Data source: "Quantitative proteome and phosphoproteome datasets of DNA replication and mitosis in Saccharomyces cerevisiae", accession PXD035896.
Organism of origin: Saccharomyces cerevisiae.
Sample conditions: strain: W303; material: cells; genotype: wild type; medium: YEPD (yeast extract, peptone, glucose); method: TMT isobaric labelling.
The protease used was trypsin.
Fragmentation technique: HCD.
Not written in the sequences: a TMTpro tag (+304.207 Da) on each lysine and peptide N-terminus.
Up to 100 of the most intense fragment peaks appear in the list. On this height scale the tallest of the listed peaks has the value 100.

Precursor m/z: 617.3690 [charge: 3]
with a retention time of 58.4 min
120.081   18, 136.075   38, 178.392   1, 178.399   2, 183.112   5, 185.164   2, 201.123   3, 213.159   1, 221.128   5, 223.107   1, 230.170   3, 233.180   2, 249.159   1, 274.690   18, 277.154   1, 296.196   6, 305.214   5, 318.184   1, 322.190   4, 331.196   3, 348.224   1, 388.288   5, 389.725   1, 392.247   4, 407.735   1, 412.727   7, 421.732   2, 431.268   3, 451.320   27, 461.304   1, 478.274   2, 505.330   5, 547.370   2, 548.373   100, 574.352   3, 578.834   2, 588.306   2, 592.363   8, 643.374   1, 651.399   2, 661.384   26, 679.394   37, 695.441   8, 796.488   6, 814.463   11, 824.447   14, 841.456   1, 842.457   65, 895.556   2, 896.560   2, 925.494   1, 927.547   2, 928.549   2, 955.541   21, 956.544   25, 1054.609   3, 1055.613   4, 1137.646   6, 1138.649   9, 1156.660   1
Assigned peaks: 451.320 (y1) | 548.373 (y2) | 274.690 (y2^2) | 695.441 (y3) | 348.224 (y3^2) | 796.488 (y4) | 895.556 (y5) | 392.247 (b1) | 505.330 (b2) | 592.363 (b3) | 679.394 (b4) | 842.457 (b5) | 955.541 (b6) | 1054.609 (b7) | 574.352 (b3-H2O) | 661.384 (b4-H2O) | 824.447 (b5-H2O) | 1137.646 (b8-H2O) | 651.399 (a4) | 814.463 (a5) | 927.547 (a6) | 183.112 (internal LS-H2O) | 185.164 (internal IV-CO) | 201.123 (internal LS) | 213.159 (internal IV) | 249.159 (internal YI-CO) | 277.154 (internal YI) | 120.081 (immonium F) | 136.075 (immonium Y) | 305.214 (whole tag) | 928.549 (a6 13C) | 956.544 (b6 13C)
Assignment: SLSSYIVTFPK
Posterior probability: 99%
Modifications: only the fixed ones | Precursor mass error: +0.3 ppm | Intensity explained: 86% | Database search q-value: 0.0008 | Protein: Uncharacterized protein YHR138C (YHR138C, P38841) | Precursor neutral mass: 1849.085 Da | Termini: one end was not made by the enzyme | Residues the ladder does not order: none